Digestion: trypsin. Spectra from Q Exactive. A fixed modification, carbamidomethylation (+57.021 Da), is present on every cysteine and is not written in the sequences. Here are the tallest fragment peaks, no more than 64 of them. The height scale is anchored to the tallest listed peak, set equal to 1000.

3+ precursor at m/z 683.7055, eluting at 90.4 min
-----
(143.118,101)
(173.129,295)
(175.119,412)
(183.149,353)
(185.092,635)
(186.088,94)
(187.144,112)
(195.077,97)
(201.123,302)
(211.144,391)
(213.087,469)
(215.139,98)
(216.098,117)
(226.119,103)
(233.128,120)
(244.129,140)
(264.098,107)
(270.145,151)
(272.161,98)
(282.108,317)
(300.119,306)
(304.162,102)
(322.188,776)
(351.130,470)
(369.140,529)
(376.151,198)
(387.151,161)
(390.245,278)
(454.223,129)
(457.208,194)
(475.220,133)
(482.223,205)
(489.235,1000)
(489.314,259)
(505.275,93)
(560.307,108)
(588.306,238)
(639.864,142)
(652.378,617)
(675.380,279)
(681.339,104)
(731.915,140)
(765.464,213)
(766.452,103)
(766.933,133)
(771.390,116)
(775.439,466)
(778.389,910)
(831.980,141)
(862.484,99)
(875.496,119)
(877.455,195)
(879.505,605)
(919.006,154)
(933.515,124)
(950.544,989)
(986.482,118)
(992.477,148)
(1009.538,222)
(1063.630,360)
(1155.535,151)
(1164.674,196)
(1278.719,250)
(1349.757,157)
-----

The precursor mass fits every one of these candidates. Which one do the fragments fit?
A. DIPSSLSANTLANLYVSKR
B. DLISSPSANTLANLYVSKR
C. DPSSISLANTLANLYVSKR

C - DPSSISLANTLANLYVSKR. In terms of matched b and y ions, the counts are 17 for A, 15 for B and 22 for C.

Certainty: 0.99
Peak labels: 175.119: y1, 390.245: y3, 489.314: y4, 652.378: y5, 765.464: y6, 879.505: y7, 950.544: y8, 1063.630: y9, 1164.674: y10, 1278.719: y11, 639.864: y11²⁺, 1349.757: y12, 675.380: y12²⁺, 775.439: y14²⁺, 831.980: y15²⁺, 875.496: y16²⁺, 919.006: y17²⁺, 213.087: b2, 300.119: b3, 387.151: b4, 771.390: b8, 986.482: b10, 862.484: y7-NH3, 933.515: y8-NH3, 766.933: y14-NH3²⁺, 195.077: b2-H2O, 282.108: b3-H2O, 369.140: b4-H2O, 482.223: b5-H2O, 185.092: a2, 173.129: SI-CO internal, 186.088: AN internal, 187.144: TL-CO internal, 201.123: SI internal, 215.139: TL internal, 216.098: NT internal, 272.161: SLA internal